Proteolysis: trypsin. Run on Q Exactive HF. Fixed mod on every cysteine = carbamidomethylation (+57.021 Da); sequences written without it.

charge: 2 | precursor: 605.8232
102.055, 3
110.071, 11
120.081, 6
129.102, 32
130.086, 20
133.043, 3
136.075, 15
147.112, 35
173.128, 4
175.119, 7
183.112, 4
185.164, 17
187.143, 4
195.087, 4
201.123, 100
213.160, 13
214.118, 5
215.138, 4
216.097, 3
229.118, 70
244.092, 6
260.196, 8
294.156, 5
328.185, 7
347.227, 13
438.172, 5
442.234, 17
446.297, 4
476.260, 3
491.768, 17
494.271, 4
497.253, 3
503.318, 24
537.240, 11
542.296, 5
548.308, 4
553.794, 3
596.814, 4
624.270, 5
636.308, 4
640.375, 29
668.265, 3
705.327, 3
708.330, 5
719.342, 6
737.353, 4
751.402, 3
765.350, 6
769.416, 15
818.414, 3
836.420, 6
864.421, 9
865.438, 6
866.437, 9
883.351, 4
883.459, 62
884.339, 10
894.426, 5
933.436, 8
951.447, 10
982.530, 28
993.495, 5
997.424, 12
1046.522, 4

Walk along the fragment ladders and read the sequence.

A precursor at m/z 605.8232 with charge 2+ means a neutral mass of 1209.632 Da.

Reading the y ions from the C-terminus, with water plus a proton (19.018) as the start:
y1 147.112: +128.094 = K
y2 260.196: +113.084 = L/I
y3 347.227: +87.031 = S
y4 446.297: +99.070 = V
y5 503.318: +57.021 = G
y6 640.375: +137.057 = H
y7 769.416: +129.041 = E
y8 883.459: +114.043 = N
y9 982.530: +99.071 = V
Whole peptide (MH+) minus the last y ion: 228.11 = a gap (could be D + L/I, or E + V, or M + P, in either order)

b series from the N-terminal end, starting value H+ (1.007):
b2 229.118: +228.111 = a gap (could be D + L/I, or E + V, or M + P, in either order)
b3 328.185: +99.067 = V
b(n) 708.330: +380.145 = a gap, left open
b(n) 765.350: +57.020 = G
b(n) 864.421: +99.071 = V
b(n) 951.447: +87.026 = S
MH+ - H2O - last b ion: 241.18 = a gap (could be K + L/I, in either order)

What the steps support is (228.111 Da)VNEHGVSLK; they leave the rest open. L stands for leucine or isoleucine, which have the same mass.

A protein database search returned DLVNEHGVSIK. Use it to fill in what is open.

228.111 = DL (calculated 228.111)
The peptide's calculated mass is 1209.635 Da.

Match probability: 0.99
Fragment annotation: 102.055 -> immonium E; 110.071 -> immonium H; 129.102 -> y1-18; 130.086 -> y1-17; 147.112 -> y1; 185.164 -> LV-28 internal; 195.087 -> HG internal; 201.123 -> a2; 213.160 -> LV internal; 214.118 -> VN internal; 216.097 -> NE-28 internal; 229.118 -> b2; 244.092 -> NE internal; 260.196 -> y2; 294.156 -> HGV internal; 328.185 -> b3; 347.227 -> y3; 438.172 -> NEHG internal; 446.297 -> y4; 491.768 -> y9^2+; 503.318 -> y5; 548.308 -> y10^2+; 596.814 -> precursor-18^2+; 640.375 -> y6; 708.330 -> b6; 737.353 -> a7; 751.402 -> y7-18; 765.350 -> b7; 769.416 -> y7; 836.420 -> a8; 864.421 -> b8; 866.437 -> y8-17; 883.459 -> y8; 933.436 -> b9-18; 951.447 -> b9; 982.530 -> y9; 1046.522 -> b10-18